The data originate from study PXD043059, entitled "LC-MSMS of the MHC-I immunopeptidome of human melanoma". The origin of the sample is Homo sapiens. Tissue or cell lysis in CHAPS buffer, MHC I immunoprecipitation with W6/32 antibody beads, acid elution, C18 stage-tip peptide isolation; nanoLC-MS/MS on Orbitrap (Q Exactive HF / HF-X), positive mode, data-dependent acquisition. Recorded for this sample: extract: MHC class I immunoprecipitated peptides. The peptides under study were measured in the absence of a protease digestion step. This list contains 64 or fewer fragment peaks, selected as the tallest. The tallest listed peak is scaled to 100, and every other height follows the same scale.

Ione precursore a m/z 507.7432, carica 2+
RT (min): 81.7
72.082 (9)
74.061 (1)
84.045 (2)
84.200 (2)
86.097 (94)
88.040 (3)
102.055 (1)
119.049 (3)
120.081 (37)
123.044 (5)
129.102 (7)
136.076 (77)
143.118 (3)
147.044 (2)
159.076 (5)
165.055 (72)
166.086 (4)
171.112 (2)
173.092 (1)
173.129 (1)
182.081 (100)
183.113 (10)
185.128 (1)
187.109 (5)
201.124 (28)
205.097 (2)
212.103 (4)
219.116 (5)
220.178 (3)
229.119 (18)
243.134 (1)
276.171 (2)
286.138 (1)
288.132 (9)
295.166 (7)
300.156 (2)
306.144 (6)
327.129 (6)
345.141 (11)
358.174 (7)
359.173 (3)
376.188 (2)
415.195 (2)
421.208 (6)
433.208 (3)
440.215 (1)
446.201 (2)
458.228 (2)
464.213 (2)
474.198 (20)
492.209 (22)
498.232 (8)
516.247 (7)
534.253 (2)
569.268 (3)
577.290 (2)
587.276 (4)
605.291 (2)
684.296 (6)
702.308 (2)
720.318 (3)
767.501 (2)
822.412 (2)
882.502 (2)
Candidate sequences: {"EVFGTADLY": "99%"}
PTMs: none
Elemental formula: C47H67N9O16
Theoretical neutral mass: 1013.4706 Da
Precursor mass error: +1.3 ppm
Explained intensity: 67%
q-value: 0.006
From protein: DnaJ homolog subfamily C member 9 (DNAJC9, Q8WXX5)
Residues: 9-17
Species: Homo sapiens
Precursor neutral mass: 1013.472 Da
Residues the ladder does not order: E1-V2
Marked peaks:
mz,ion
182.08,y1
86.10,immonium L/I
136.08,immonium Y
120.08,immonium F
201.12,a2
229.12,b2
345.14,internal GTAD
72.08,immonium V
288.13,internal FGT-H2O
295.17,y2
516.25,b5-H2O
358.17,b3-H2O
306.14,internal FGT
159.08,internal GT
587.28,b6-H2O
720.32,b7
88.04,immonium D
433.21,b4
534.25,b5
376.19,b3
205.10,internal FG
84.05,immonium E-H2O
605.29,b6
300.16,internal ADL
702.31,b7-H2O
415.20,b4-H2O
173.09,internal TA
74.06,immonium T
102.06,a1